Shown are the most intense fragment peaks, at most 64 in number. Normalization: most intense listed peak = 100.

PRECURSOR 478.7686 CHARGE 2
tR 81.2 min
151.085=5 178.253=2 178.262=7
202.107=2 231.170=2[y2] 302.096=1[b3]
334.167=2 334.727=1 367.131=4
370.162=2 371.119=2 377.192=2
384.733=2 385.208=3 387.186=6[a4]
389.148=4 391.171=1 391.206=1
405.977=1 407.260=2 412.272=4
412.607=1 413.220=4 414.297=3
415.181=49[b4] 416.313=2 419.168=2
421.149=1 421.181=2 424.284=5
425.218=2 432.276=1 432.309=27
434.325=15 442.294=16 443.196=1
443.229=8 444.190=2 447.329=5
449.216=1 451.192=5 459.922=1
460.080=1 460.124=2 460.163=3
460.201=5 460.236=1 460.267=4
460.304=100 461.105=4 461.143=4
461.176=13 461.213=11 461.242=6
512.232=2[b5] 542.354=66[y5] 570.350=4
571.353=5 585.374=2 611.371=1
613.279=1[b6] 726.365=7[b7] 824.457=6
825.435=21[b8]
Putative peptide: GEDLPTIVI (99%)
Modifications: none
Elemental formula: C43H73N9O15
Calculated mass: 955.5226 Da
Precursor mass error: +0.0 ppm
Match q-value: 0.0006
Source protein: BOS complex subunit NCLN (NCLN, Q969V3)
Protein positions: 213-221

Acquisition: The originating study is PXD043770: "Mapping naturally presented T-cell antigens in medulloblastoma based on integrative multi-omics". Organism(s): Homo sapiens. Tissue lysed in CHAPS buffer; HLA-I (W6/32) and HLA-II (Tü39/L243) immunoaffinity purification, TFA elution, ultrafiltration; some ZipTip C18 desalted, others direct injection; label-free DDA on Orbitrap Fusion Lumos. Conditions of this sample: material: brain tumor tissue; clinical group: medulloblastoma; extract: HLA class I immunoprecipitation (W6/32). Peptides analyzed as is, no protease digest. Instrument = Orbitrap Fusion Lumos; fragmentation = CID.